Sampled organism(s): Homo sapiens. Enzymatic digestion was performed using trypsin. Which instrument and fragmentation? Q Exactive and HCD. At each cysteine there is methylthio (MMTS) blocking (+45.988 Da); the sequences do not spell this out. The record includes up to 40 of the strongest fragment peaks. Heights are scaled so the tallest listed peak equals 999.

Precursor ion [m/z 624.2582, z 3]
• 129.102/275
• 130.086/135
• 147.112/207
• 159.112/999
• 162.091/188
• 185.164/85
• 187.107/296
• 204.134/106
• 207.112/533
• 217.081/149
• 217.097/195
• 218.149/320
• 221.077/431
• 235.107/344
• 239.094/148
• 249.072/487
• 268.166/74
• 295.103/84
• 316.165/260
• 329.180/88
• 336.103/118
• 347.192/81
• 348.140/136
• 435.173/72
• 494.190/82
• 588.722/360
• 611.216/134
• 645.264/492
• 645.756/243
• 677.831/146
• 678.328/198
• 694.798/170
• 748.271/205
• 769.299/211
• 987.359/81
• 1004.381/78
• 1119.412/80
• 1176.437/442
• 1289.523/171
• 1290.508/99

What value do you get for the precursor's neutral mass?
1869.753 Da, the result of (m/z minus 1.00728) times 3.

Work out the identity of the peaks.
internal-SV-28 159.11, a2 207.11, y11^2+ 645.26, internal-VC 249.07, y10 1176.44, internal-VC-28 221.08, y10^2+ 588.72, b2 235.11, y2 218.15, internal-SV 187.11, y1-18 129.10, b3-18 316.17, y13^2+ 769.30, y1 147.11, y6 748.27, b2-18 217.10, y11 1289.52, y12^2+ 694.80, internal-VCV 348.14, y1-17 130.09, y5 611.22, internal-SVC 336.10, y3-18 329.18, y8-17^2+ 494.19, y3 347.19, y8-17 987.36, y9 1119.41, y8 1004.38, internal-SVCV 435.17

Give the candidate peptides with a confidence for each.
1) FSVCVLGDQQHCDEAK [firm, 99%]